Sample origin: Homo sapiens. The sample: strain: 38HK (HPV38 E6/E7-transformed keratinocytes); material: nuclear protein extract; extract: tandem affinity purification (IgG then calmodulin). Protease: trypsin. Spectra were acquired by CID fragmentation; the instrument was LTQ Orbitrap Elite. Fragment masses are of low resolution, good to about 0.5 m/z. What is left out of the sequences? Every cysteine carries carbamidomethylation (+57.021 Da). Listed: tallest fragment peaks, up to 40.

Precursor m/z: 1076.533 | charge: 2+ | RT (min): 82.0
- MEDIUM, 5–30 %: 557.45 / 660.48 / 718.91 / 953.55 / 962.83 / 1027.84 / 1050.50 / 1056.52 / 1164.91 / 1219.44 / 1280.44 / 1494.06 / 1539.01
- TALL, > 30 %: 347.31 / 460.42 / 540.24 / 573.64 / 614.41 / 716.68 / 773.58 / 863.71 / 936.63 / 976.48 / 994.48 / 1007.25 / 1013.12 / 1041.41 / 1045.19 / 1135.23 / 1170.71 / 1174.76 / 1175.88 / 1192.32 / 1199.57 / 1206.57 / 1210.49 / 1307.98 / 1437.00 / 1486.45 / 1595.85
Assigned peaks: none
Putative IDs: unidentified
Observed mass: 2151.051 Da